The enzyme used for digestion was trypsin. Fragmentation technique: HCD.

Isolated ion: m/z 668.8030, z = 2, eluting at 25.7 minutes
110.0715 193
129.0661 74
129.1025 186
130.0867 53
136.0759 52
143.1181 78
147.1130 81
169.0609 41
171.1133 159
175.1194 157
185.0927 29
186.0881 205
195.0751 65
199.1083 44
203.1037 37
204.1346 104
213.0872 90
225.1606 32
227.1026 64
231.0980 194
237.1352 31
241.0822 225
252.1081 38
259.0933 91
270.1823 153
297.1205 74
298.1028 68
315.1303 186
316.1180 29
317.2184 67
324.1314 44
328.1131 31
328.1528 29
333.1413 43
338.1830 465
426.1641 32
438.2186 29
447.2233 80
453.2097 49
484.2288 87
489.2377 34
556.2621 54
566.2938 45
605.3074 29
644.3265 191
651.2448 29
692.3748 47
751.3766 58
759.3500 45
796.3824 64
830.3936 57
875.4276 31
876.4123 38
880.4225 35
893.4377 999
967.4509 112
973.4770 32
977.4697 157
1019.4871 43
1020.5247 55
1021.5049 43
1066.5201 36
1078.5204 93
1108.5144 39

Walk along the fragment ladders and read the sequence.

For the precursor at m/z 668.8030 in charge state 2+, the neutral mass is 1335.591 Da.

The y series goes from the C-terminus, and its starting value is water plus a proton (19.018):
y1 175.1194: +156.1016 = R
y2 338.1830: +163.0636 = Y
y3 453.2097: +115.0267 = D
y4 566.2938: +113.0841 = L/I
y6 796.3824: +230.0886 = possibly E + T (order not shown)
y7 893.4377: +97.0553 = P
y8 1021.5049: +128.0672 = Q
y9 1078.5204: +57.0155 = G
Between the last y ion and the whole peptide (MH+): 258.08 = maybe E + E

Stepping through the b ions from the N-terminus, beginning from a proton (1.007):
b2 259.0933: +258.0860 = maybe E + E
b3 316.1180: +57.0247 = G

Reading, N- to C-terminus: [gap 258.0860]GQP[gap 230.0886]LDYR (unresolved stretches are given as masses). Any L could be I.

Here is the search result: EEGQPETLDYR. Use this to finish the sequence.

258.0860: EE, 258.085 by calculation
230.0886: ET, 230.090 by calculation
The whole peptide comes to 1335.594 Da, against 1335.591 measured.

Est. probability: 0.99
Fragment assignments:
Y immonium	136.08
y1	175.12
GQ internal	186.09
PE-CO internal	199.11
PE internal	227.10
a2	231.10
b2-H2O	241.08
b2	259.09
EGQ-H2O internal	297.12
b3-H2O	298.10
EGQ internal	315.13
b3	316.12
PET internal	328.15
y2	338.18
b4-H2O	426.16
y7-H2O++	438.22
y7++	447.22
y3	453.21
PETLD internal	556.26
y4	566.29
y6	796.38
y7-H2O	875.43
y7-NH3	876.41
y7	893.44
y8	1021.50
y9	1078.52
Further peaks fit a co-eluting peptide: AVVVHADPDDLGK (2+), giving y1 147.11, b2 171.11, y2 204.13, b3 270.18, y3 317.22, y6 644.33, b7 692.37, y7 759.35, y8 830.39, y9 967.45, b10 1019.49, y10 1066.52